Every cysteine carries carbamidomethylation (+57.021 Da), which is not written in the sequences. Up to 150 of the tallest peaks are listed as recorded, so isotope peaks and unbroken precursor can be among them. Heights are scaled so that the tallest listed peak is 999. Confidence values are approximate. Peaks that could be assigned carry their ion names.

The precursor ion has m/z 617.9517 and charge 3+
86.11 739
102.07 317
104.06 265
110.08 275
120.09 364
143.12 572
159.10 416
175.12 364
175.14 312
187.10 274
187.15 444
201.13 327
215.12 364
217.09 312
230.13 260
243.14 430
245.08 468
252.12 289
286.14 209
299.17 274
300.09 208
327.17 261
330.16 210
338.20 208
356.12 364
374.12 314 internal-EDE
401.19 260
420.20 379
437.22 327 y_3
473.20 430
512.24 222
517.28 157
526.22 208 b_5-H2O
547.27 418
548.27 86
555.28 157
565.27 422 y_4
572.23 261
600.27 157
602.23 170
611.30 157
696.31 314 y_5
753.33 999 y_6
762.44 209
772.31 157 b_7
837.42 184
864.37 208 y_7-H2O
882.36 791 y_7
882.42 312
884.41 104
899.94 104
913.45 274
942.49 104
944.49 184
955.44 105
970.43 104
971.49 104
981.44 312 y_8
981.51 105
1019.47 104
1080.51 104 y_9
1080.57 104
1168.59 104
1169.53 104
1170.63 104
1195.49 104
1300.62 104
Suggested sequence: GIEDELDVVEGMQFDR (confidence 99%)
Mods: none
Chemical formula: C78H122N20O30S
Calculated monoisotopic mass: 1850.8356 Da
Precursor error: -1.3 ppm
Bond coverage: 7 of 15
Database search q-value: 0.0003
Species: Helicobacter pylori
Neutral mass: 1850.833 Da
Residues whose order the peaks leave open: G1-D7, F14-R16

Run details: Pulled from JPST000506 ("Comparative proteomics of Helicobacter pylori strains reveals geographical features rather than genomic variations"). Proteins were proteolysed with trypsin.